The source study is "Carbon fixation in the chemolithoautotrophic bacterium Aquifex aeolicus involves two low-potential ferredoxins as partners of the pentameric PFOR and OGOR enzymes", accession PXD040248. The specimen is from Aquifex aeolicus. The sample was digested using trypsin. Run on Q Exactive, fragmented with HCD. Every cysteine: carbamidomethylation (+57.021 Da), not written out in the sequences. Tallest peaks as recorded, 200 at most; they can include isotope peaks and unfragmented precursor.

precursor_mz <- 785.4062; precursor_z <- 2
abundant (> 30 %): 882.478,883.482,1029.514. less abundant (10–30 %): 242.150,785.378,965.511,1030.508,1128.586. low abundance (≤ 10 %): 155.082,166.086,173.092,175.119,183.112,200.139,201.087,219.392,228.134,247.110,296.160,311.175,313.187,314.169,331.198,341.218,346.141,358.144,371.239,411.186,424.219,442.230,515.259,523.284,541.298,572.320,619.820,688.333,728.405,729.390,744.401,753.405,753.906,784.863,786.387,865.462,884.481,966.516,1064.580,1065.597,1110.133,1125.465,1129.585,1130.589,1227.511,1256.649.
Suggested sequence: EALQVM[Oxidation]PGGVNSPVR, 99%
Modifications: oxidation on M6
Elemental formula: C66H112N20O22S
Monoisotopic mass: 1568.7981 Da
Mass error: -0.1 ppm
Intensity explained: 81%
Backbone bonds with an ion: 9 of 14
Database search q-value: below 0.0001
Peak identities:
m/z 155.08: int. PG
m/z 173.09: a2
m/z 175.12: y1
m/z 200.14: int. QV-CO
m/z 201.09: b2
m/z 228.13: int. QV
m/z 242.15: int. LQ
m/z 247.11: int. VM[Oxidation]
m/z 296.16: b3-H2O
m/z 313.19: int. ALQ
m/z 314.17: b3
m/z 341.22: int. LQV
m/z 371.24: y3
m/z 424.22: b4-H2O
m/z 442.23: b4
m/z 515.26: y10^2
m/z 523.28: b5-H2O
m/z 541.30: b5
m/z 572.32: y5
m/z 619.82: y12-H2O^2
m/z 688.33: b6
m/z 728.41: y7
m/z 753.41: precursor-CH4SO^2
m/z 753.91: precursor-CH4SO^2 M+1
m/z 865.46: y9-NH3
m/z 882.48: y9
m/z 883.48: y9 M+1
m/z 884.48: y9 M+2
m/z 965.51: y10-CH4SO
m/z 966.52: y10-CH4SO M+1
m/z 1029.51: y10
m/z 1064.58: y11-CH4SO
m/z 1128.59: y11
m/z 1129.59: y11 M+1
m/z 1130.59: y11 M+2
m/z 1256.65: y12